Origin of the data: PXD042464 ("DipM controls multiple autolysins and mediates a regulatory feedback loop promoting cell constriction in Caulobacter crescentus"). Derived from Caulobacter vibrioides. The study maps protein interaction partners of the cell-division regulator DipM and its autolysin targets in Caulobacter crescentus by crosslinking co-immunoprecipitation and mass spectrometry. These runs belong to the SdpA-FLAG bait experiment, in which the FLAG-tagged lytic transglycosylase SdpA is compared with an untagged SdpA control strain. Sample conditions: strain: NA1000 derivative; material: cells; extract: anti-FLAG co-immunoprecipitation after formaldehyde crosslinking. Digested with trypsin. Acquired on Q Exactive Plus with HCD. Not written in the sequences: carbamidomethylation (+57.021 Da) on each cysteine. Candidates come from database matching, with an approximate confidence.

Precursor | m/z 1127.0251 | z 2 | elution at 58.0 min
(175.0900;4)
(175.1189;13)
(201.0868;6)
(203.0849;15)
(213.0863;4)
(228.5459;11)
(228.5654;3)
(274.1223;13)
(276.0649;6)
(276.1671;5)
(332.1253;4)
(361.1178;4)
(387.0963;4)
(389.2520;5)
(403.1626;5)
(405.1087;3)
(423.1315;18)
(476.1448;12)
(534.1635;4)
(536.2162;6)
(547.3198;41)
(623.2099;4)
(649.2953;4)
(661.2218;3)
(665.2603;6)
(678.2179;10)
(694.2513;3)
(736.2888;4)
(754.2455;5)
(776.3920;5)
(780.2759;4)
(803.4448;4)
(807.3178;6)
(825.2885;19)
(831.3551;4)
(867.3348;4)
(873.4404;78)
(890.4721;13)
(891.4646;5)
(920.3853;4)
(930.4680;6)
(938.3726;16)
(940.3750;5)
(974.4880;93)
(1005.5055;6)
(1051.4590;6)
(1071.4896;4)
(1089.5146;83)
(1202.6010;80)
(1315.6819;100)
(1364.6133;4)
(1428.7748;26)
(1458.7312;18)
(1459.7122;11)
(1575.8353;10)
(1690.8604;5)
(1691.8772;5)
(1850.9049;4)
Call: AMAECDFILIDTPGGDSAITR
ID confidence: 0.99
Other contenders: none
Modified residues: only the fixed ones
Elemental formula: C95H153N25O34S2
Precursor mass error: -4.3 ppm
Bonds covered: 16 of 20
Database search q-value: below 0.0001
Protein's organism: Caulobacter vibrioides
Order not shown by the fragments: A1-M2, G14-D16, S17-A18
Marked peaks:
(175.0900;4) = a2+
(175.1189;13) = y1+
(201.0868;6) = internal AE
(203.0849;15) = b2+
(213.0863;4) = ?
(228.5459;11) = ?
(228.5654;3) = ?
(274.1223;13) = b3+
(276.0649;6) = internal CD
(276.1671;5) = y2+
(332.1253;4) = internal MAE
(361.1178;4) = internal AEC
(387.0963;4) = internal ECD-H2O
(389.2520;5) = y3+
(403.1626;5) = b4+
(405.1087;3) = internal ECD
(423.1315;18) = internal CDF
(476.1448;12) = internal AECD
(534.1635;4) = ?
(536.2162;6) = internal CDFI
(547.3198;41) = y5+
(623.2099;4) = ?
(649.2953;4) = ?
(661.2218;3) = ?
(665.2603;6) = ?
(678.2179;10) = b6+
(694.2513;3) = ?
(736.2888;4) = ?
(754.2455;5) = ?
(776.3920;5) = y8+
(780.2759;4) = ?
(803.4448;4) = ?
(807.3178;6) = ?
(825.2885;19) = b7+
(831.3551;4) = ?
(867.3348;4) = ?
(873.4404;78) = y9+
(890.4721;13) = ?
(891.4646;5) = ?
(920.3853;4) = ?
(930.4680;6) = ?
(938.3726;16) = b8+
(940.3750;5) = ?
(974.4880;93) = y10+
(1005.5055;6) = ?
(1051.4590;6) = b9+
(1071.4896;4) = ?
(1089.5146;83) = y11+
(1202.6010;80) = y12+
(1315.6819;100) = y13+
(1364.6133;4) = ?
(1428.7748;26) = y14+
(1458.7312;18) = ?
(1459.7122;11) = ?
(1575.8353;10) = y15+
(1690.8604;5) = y16+
(1691.8772;5) = y16+ iso1
(1850.9049;4) = y17+